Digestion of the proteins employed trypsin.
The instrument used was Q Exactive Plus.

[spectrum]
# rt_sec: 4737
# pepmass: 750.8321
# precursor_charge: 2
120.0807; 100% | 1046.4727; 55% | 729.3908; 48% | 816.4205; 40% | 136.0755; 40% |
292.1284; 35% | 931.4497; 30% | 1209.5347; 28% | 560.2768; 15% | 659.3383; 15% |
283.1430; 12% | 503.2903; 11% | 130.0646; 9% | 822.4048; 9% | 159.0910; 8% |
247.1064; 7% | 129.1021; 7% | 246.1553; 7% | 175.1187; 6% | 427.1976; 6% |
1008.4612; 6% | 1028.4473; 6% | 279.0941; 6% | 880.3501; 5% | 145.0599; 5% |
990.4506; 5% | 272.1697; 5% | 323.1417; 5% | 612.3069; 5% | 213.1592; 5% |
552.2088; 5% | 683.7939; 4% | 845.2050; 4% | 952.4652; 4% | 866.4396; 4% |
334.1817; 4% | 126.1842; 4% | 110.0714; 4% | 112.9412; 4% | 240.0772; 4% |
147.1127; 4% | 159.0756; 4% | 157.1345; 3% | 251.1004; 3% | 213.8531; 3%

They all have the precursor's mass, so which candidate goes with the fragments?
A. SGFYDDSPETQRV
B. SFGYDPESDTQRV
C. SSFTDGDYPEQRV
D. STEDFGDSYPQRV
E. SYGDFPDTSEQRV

A, that is, SGFYDDSPETQRV.

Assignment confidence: very high, 99%
Identified fragments: 120.08 = immonium F | 1046.47 = y9 | 729.39 = y6 | 816.42 = y7 | 136.08 = immonium Y | 292.13 = b3 | 931.45 = y8 | 1209.53 = y10 | 503.29 = y4 | 1028.45 = y9-H2O | 145.06 = b2 | 612.31 = PETQR internal | 552.21 = b5-H2O